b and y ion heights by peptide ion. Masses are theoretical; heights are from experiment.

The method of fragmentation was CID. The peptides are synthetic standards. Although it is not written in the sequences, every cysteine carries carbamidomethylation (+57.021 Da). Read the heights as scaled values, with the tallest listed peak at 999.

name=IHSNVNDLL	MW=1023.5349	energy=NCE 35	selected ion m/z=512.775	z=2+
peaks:
245.19 <51> = y2
251.15 <16> = b2
333.17 <2> = b6²⁺
338.18 <7> = b3
360.21 <14> = y3
390.69 <114> = b7²⁺
447.23 <999> = b8²⁺
452.23 <13> = b4
456.23 <53> = y8²⁺
474.26 <66> = y4
551.29 <104> = b5
573.32 <5> = y5
665.34 <41> = b6
687.37 <5> = y6
774.40 <9> = y7
780.36 <286> = b7
893.45 <270> = b8
911.46 <4> = y8

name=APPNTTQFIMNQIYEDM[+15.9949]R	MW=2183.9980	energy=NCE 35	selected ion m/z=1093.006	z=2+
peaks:
322.15 <104> = y2
380.19 <46> = b4
437.18 <118> = y3
481.24 <33> = b5
566.22 <164> = y4
582.29 <58> = b6
608.26 <5> = y9²⁺
710.35 <92> = b7
729.29 <569> = y5
738.34 <11> = y11²⁺
802.37 <41> = y12²⁺
842.37 <212> = y6
852.89 <6> = y13²⁺
857.42 <160> = b8
903.41 <15> = y14²⁺
960.43 <43> = y15²⁺
970.43 <545> = y7
970.50 <545> = b9
1008.96 <419> = y16²⁺
1057.49 <999> = y17²⁺
1084.47 <544> = y8
1101.54 <43> = b10
1215.51 <704> = y9
1215.58 <704> = b11
1328.60 <390> = y10
1343.64 <99> = b12
1456.73 <274> = b13
1475.67 <361> = y11
1603.72 <198> = y12
1619.79 <163> = b14
1704.77 <87> = y13
1748.83 <81> = b15
1805.82 <67> = y14
1863.86 <157> = b16
1919.86 <18> = y15

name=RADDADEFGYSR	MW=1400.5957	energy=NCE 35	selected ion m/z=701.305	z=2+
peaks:
228.15 <31> = b2
262.15 <11> = y2
322.64 <3> = b6²⁺
343.17 <362> = b3
387.16 <8> = b7²⁺
425.21 <20> = y3
437.19 <5> = y7²⁺
458.20 <910> = b4
460.69 <1> = b8²⁺
482.24 <53> = y4
489.20 <14> = b9²⁺
529.24 <35> = b5
530.22 <10> = y9²⁺
587.74 <16> = y10²⁺
614.25 <13> = b11²⁺
629.30 <390> = y5
644.26 <903> = b6
758.35 <999> = y6
773.31 <257> = b7
873.37 <59> = y7
920.37 <79> = b8
944.41 <970> = y8
977.40 <109> = b9
1059.44 <403> = y9
1140.46 <111> = b10
1174.46 <71> = y10
1227.49 <69> = b11
1245.50 <100> = y11

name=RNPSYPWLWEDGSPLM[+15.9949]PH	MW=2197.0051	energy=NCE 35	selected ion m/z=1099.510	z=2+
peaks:
368.20 <5> = b3
400.16 <28> = y3
455.24 <44> = b4
499.72 <5> = y9²⁺
513.25 <13> = y4
610.30 <197> = y5
618.30 <392> = b5
649.30 <4> = y11²⁺
665.32 <13> = b10²⁺
697.33 <29> = y6
715.35 <21> = b6
742.34 <11> = y12²⁺
751.35 <12> = b12²⁺
754.36 <395> = y7
790.86 <18> = y13²⁺
794.86 <20> = b13²⁺
843.39 <12> = b14²⁺
869.38 <113> = y8
872.40 <15> = y14²⁺
899.93 <38> = b15²⁺
901.43 <129> = b7
964.44 <87> = y16²⁺
973.45 <72> = b16²⁺
998.42 <143> = y9
1014.52 <396> = b8
1021.46 <39> = y17²⁺
1021.98 <39> = b17²⁺
1184.50 <230> = y10
1200.59 <248> = b9
1297.59 <70> = y11
1329.64 <234> = b10
1444.66 <999> = b11
1483.67 <19> = y12
1501.69 <64> = b12
1580.72 <364> = y13
1588.72 <427> = b13
1685.77 <9> = b14
1743.78 <34> = y14
1798.85 <180> = b15
1830.82 <5> = y15
1927.87 <100> = y16
1945.89 <711> = b16

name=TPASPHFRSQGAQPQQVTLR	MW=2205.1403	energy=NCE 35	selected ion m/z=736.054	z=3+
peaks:
270.14 <19> = b3
288.20 <9> = y2
296.15 <2> = b6²⁺
357.18 <52> = b4
372.72 <6> = y6²⁺
389.25 <28> = y3
421.25 <121> = y7²⁺
447.73 <11> = b8²⁺
454.23 <5> = b5
485.28 <12> = y8²⁺
488.32 <26> = y4
491.25 <11> = b9²⁺
520.80 <6> = y9²⁺
555.28 <30> = b10²⁺
583.79 <18> = b11²⁺
591.29 <15> = b6
613.34 <7> = y11²⁺
616.38 <53> = y5
619.31 <45> = b12²⁺
683.34 <181> = b13²⁺
738.36 <1> = b7
744.44 <19> = y6
795.89 <11> = b15²⁺
808.44 <93> = y14²⁺
841.49 <411> = y7
859.92 <14> = b16²⁺
894.46 <7> = b8
909.46 <24> = b17²⁺
925.49 <999> = y16²⁺
969.55 <558> = y8
981.49 <13> = b9
1040.58 <17> = y9
1053.05 <14> = y19²⁺
1097.61 <37> = y10
1109.55 <7> = b10
1166.57 <4> = b11
1225.66 <3> = y11
1237.61 <17> = b12
1312.70 <8> = y12
1365.67 <37> = b13

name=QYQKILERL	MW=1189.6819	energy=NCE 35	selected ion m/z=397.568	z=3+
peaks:
132.10 <80> = y1
144.61 <1> = y2²⁺
209.13 <8> = y3²⁺
265.67 <191> = y4²⁺
288.20 <45> = y2
292.13 <44> = b2
322.21 <546> = y5²⁺
331.19 <60> = b5²⁺
386.26 <949> = y6²⁺
417.25 <999> = y3
420.19 <10> = b3
450.29 <200> = y7²⁺
452.25 <5> = b7²⁺
530.30 <685> = b8²⁺
530.33 <685> = y4
531.82 <156> = y8²⁺
548.28 <46> = b4
643.41 <47> = y5
661.37 <113> = b5
774.45 <3> = b6

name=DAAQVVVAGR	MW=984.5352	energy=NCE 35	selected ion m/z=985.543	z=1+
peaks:
303.18 <8> = y3
386.17 <26> = b4
402.25 <16> = y4
485.24 <76> = b5
501.31 <16> = y5
584.30 <72> = b6
600.38 <20> = y6
683.37 <31> = b7
728.44 <13> = y7
754.41 <16> = b8
799.48 <32> = y8
811.43 <6> = b9
870.52 <999> = y9

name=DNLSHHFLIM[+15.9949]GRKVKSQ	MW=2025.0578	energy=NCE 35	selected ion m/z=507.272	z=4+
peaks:
147.08 <7> = y1
197.13 <3> = y5³⁺
230.08 <248> = b2
231.14 <22> = y4²⁺
234.11 <22> = y2
235.44 <5> = b6³⁺
249.16 <26> = y6³⁺
268.17 <2> = y7³⁺
284.13 <3> = b5²⁺
284.46 <3> = b7³⁺
295.19 <3> = y5²⁺
317.18 <1> = y8³⁺
322.16 <3> = b8³⁺
343.16 <45> = b3
352.66 <19> = b6²⁺
354.87 <12> = y9³⁺
362.20 <30> = y3
373.24 <4> = y6²⁺
392.57 <15> = y10³⁺
401.75 <7> = y7²⁺
408.87 <7> = b10³⁺
426.19 <87> = b7²⁺
430.19 <16> = b4
441.59 <275> = y11³⁺
461.27 <19> = y4
475.27 <91> = y8²⁺
482.74 <88> = b8²⁺
487.28 <999> = y12³⁺
522.61 <15> = b13³⁺
531.81 <272> = y9²⁺
532.96 <569> = y13³⁺
539.28 <39> = b9²⁺
567.25 <23> = b5
588.35 <423> = y10²⁺
589.37 <117> = y5
598.33 <102> = b15³⁺
627.34 <190> = b16³⁺
637.68 <73> = y16³⁺
661.88 <303> = y11²⁺
704.31 <83> = b6
719.36 <3> = b12²⁺
730.41 <367> = y12²⁺
745.47 <2> = y6
783.40 <4> = b13²⁺
798.94 <25> = y13²⁺
802.49 <4> = y7
832.94 <7> = b14²⁺
842.46 <7> = y14²⁺
851.38 <4> = b7
896.99 <1> = b15²⁺
899.00 <1> = y15²⁺
949.52 <2> = y8
964.46 <4> = b8
1062.61 <1> = y9

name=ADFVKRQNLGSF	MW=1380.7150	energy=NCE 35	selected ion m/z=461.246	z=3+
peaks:
166.09 <161> = y1
187.07 <104> = b2
253.12 <43> = y2
281.16 <1> = b5²⁺
310.14 <15> = y3
334.14 <18> = b3
359.21 <4> = b6²⁺
411.22 <16> = y7²⁺
423.22 <25> = y4
423.24 <25> = b7²⁺
433.21 <23> = b4
475.26 <31> = y8²⁺
480.26 <23> = b8²⁺
524.80 <95> = y9²⁺
536.80 <113> = b9²⁺
537.27 <113> = y5
561.30 <1> = b5
565.31 <207> = b10²⁺
598.33 <999> = y10²⁺
608.83 <787> = b11²⁺
655.85 <108> = y11²⁺
665.33 <1> = y6
717.40 <1> = b6
821.43 <1> = y7
845.46 <1> = b7
1072.59 <1> = b9

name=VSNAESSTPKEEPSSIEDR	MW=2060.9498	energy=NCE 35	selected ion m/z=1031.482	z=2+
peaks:
290.15 <6> = y2
301.15 <4> = b3
372.19 <12> = b4
419.19 <41> = y3
501.23 <27> = b5
501.25 <27> = b10²⁺
531.24 <3> = y9²⁺
532.27 <27> = y4
588.26 <21> = b6
595.29 <13> = y10²⁺
619.30 <39> = y5
630.29 <14> = b12²⁺
643.81 <49> = y11²⁺
675.29 <8> = b7
694.34 <13> = y12²⁺
706.34 <39> = y6
722.33 <17> = b14²⁺
737.85 <32> = y13²⁺
776.34 <25> = b8
781.37 <181> = y14²⁺
803.39 <603> = y7
822.39 <5> = b16²⁺
845.89 <68> = y15²⁺
873.39 <7> = b9
881.41 <68> = y16²⁺
886.91 <3> = b17²⁺
932.43 <259> = y8
938.43 <116> = y17²⁺
944.43 <8> = b18²⁺
981.95 <86> = y18²⁺
1001.49 <13> = b10
1061.47 <210> = y9
1130.53 <110> = b11
1189.57 <51> = y10
1259.57 <314> = b12
1286.62 <999> = y11
1356.63 <7> = b13
1387.67 <141> = y12
1443.66 <10> = b14
1474.70 <113> = y13
1530.69 <11> = b15
1561.73 <138> = y14
1643.78 <31> = b16
1690.78 <29> = y15
1761.81 <4> = y16
1772.82 <48> = b17
1875.86 <1> = y17
1887.85 <120> = b18

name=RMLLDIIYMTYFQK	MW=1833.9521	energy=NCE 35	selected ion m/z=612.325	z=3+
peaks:
201.12 <22> = b3²⁺
211.62 <15> = y3²⁺
275.17 <46> = y2
288.15 <20> = b2
293.16 <2> = y4²⁺
315.18 <13> = b5²⁺
371.72 <151> = b6²⁺
401.23 <52> = b3
409.20 <142> = y6²⁺
422.24 <564> = y3
428.26 <485> = b7²⁺
490.73 <776> = y7²⁺
509.79 <665> = b8²⁺
514.32 <69> = b4
547.27 <242> = y8²⁺
575.31 <564> = b9²⁺
585.30 <759> = y4
603.82 <525> = y9²⁺
625.84 <435> = b10²⁺
629.34 <177> = b5
661.33 <17> = y10²⁺
686.35 <746> = y5
707.37 <125> = b11²⁺
742.43 <892> = b6
774.41 <26> = y12²⁺
780.90 <197> = b12²⁺
817.39 <638> = y6
844.93 <657> = b13²⁺
855.51 <999> = b7
980.45 <651> = y7
1018.58 <260> = b8
1093.54 <37> = y8
1149.62 <19> = b9
1321.65 <1> = y10
1413.73 <11> = b11